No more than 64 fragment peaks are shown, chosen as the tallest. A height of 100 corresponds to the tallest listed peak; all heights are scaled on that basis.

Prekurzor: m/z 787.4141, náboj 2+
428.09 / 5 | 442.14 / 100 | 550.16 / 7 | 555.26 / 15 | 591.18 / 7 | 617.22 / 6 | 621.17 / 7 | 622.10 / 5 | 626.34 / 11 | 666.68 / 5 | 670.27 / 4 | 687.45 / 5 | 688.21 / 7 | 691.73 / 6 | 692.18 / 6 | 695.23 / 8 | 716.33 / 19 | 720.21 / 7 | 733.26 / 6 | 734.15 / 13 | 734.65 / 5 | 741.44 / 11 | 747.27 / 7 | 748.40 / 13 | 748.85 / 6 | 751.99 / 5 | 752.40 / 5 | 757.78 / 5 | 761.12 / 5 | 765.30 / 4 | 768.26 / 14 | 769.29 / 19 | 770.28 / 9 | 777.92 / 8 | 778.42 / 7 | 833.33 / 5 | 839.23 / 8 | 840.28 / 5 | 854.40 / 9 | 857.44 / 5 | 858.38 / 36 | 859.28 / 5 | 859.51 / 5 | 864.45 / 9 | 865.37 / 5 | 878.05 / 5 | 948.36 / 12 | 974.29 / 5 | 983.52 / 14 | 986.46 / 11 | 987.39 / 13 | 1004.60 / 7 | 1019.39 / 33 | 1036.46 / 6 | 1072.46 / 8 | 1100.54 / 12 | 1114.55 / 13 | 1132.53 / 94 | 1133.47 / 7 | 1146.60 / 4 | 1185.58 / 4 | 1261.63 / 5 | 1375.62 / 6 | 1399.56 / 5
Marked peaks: [(442.14, "y(4)"), (1132.53, "b(10)"), (1019.39, "b(9)"), (555.26, "y(5)"), (983.52, "y(9)"), (1114.55, "b(10)-H2O"), (948.36, "b(8)"), (626.34, "y(6)"), (741.44, "y(7)"), (854.40, "y(8)"), (695.23, "y(12) 2+"), (778.42, "parent-H2O 2+"), (720.21, "b(6)"), (591.18, "b(5)"), (1133.47, "b(10) isotope"), (692.18, "a(6)"), (1261.63, "y(11)"), (751.99, "y(13) 2+"), (1399.56, "b(13)"), (428.09, "b(4)"), (833.33, "b(7)"), (1146.60, "y(10)")]
Assignment: ALQDYELDAIPGLR
Probability correct: 99%
Molecular formula: C70H112N18O23
Theoretical neutral mass: 1572.8148 Da
Mass error: -0.7 ppm
Bond coverage: 11 of 13
Observed mass: 1572.814 Da

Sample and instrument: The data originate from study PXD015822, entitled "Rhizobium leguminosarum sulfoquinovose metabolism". Sample organism: Rhizobium cf. leguminosarum. Experimental condition: material: whole cell lysate; treatment: sulfoquinovose. Enzyme: trypsin. Mass spectrometer: LTQ Orbitrap Elite. Fragmentation method: CID. Expect fragment mass errors of up to 0.5 m/z.